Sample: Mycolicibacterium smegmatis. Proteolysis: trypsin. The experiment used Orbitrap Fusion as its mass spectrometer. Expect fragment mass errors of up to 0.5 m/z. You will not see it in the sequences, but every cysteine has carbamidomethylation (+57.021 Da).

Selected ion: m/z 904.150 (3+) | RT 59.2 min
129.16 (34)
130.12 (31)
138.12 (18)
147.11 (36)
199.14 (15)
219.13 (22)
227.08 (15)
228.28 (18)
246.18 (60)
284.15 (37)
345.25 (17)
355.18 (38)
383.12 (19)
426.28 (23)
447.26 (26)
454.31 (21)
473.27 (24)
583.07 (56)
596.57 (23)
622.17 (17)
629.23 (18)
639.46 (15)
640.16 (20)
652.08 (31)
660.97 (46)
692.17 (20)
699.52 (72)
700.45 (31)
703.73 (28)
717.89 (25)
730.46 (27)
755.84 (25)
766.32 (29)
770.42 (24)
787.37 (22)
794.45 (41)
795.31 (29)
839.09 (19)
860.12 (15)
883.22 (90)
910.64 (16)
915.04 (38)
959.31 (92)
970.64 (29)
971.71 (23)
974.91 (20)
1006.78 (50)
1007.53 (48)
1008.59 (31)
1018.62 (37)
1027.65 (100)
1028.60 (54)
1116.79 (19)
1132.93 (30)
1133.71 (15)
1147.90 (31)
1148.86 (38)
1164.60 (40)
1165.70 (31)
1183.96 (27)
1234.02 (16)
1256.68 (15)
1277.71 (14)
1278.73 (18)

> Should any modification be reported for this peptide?
Yes. To be listed: oxidation on M2.

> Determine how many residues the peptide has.
27 residues long.

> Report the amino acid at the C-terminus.
Lysine (K)

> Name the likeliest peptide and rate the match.
AM(+15.99)NNPIHPTGGITILHGSLAPEGAVVK
Est. probability: 99%

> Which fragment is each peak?
147.11 is y1 | 246.18 is y2 | 345.25 is y3 | 473.27 is y5 | 699.52 is y7 | 770.42 is y8 | 970.64 is y10 | 1164.60 is y12 | 583.07 is y12^2+ | 1277.71 is y13 | 639.46 is y13^2+ | 860.12 is y18^2+ | 910.64 is y19^2+ | 959.31 is y20^2+ | 1132.93 is y23^2+ | 219.13 is b2 | 447.26 is b4 | 794.45 is b7 | 660.97 is b13^2+ | 1006.78 is b20^2+ | 1147.90 is b23^2+ | 1183.96 is b24^2+ | 129.16 is y1-18 | 629.23 is a6 | 1027.65 is y11 or y21^2+ | 700.45 is y7 iso1 | 971.71 is y10 iso1 | 1165.70 is y12 iso1

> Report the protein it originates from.
Dihydroxy-acid dehydratase (ilvD, I7FCR6), residues 383 to 409.

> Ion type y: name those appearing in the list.
y1, y2, y3, y5, y7, y8, y10, y12, y13, y18, y19, y20 and y23.

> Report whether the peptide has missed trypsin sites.
None present.